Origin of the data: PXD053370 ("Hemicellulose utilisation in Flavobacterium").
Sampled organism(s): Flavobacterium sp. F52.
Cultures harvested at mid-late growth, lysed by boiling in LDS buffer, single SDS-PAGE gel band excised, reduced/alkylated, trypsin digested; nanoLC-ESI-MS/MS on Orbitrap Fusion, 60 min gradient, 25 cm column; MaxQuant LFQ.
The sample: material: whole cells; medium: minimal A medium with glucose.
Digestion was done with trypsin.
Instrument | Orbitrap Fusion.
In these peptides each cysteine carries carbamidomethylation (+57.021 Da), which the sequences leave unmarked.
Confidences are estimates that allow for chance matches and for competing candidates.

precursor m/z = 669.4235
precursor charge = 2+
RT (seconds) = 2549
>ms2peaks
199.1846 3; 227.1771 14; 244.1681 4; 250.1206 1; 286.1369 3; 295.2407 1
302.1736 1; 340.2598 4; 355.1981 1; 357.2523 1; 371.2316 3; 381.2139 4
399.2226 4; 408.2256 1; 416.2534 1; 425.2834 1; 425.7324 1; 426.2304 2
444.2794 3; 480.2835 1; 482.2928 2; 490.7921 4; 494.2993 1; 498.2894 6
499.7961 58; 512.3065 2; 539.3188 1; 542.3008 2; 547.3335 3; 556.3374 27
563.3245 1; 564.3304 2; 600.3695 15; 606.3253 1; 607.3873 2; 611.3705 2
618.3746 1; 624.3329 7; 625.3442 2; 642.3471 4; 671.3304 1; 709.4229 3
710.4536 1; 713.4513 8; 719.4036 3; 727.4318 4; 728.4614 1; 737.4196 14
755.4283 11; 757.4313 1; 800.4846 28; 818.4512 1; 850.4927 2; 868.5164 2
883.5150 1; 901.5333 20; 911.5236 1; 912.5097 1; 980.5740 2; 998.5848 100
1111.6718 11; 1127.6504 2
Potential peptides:
#1 LLLPTSIVGSLPK	0.99
Modifications: none
Molecular formula: C63H112N14O17
Calculated mass: 1336.8330 Da
Intensity explained: 77%
Bonds covered: 9 of 12
Identified fragments: 227.1771 = b2 | 244.1681 = y2 | 286.1369 = int. PTS | 340.2598 = b3 | 355.1981 = int. GSLP | 357.2523 = y3 | 399.2226 = int. LPTS | 444.2794 = y4 | 490.7921 = y10-H2O^2+ | 498.2894 = int. PTSIV | 499.7961 = y10^2+ | 547.3335 = y11-H2O^2+ | 556.3374 = y11^2+ | 600.3695 = y6 | 607.3873 = b6-H2O | 713.4513 = y7 | 800.4846 = y8 | 883.5150 = y9-H2O | 901.5333 = y9 | 980.5740 = y10-H2O | 998.5848 = y10 | 1111.6718 = y11